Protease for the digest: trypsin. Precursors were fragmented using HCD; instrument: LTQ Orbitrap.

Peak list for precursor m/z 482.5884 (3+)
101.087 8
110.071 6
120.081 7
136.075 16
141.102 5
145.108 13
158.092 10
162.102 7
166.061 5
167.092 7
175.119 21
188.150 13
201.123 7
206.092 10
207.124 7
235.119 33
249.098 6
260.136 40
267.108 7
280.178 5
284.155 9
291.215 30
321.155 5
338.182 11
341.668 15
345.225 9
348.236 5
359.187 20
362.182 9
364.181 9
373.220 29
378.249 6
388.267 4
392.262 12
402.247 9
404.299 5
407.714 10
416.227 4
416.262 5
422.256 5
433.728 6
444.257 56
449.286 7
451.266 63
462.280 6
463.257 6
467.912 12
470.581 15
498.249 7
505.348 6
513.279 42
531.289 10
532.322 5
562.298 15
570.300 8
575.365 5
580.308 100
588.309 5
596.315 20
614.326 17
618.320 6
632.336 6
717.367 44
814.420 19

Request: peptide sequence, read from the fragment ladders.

Precursor at m/z 482.5884 and 3+, hence neutral mass 1444.743 Da.

y ladder, read from the C-terminal end, beginning with water plus a proton (19.018):
y1 175.119: +156.101 = R
y2 338.182: +163.063 = Y
y3 451.266: +113.084 = L/I
y4 580.308: +129.042 = E
y5 717.367: +137.059 = H
y6 814.420: +97.053 = P
Beyond the last y ion, up to the whole peptide (MH+): 631.33 = a stretch of undetermined residues

The b series is read from the N-terminus and starts from a proton (1.007):
b1 260.136: +259.129 = D with the terminal +144.10
b2 373.220: +113.084 = L/I
b3 444.257: +71.037 = A
b4 531.289: +87.032 = S
b5 632.336: +101.047 = T

Calculated mass 1444.743 Da; matched peptide [iTRAQ4plex]-DIASTPHELYR. The ladders do not distinguish L from I.

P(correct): 0.99
Fragment matches: 580.308: y4; 451.266: y3; 444.257: b3; 717.367: y5; 513.279: b4-H2O; 260.136: b1; 235.119: PH internal; 373.220: b2; 175.119: y1; 359.187: y5(2+); 814.420: y6; 614.326: b5-H2O; 136.075: imm. Y; 562.298: y4-H2O; 145.108: whole tag; 338.182: y2; 158.092: y1-NH3; 407.714: y6(2+); 531.289: b4; 345.225: a2; 498.249: b8(2+); 207.124: PH-CO internal; 267.108: HE internal; 433.728: b7(2+); 249.098: HE-H2O internal; 110.071: imm. H; 632.336: b5; 416.262: a3; 321.155: y2-NH3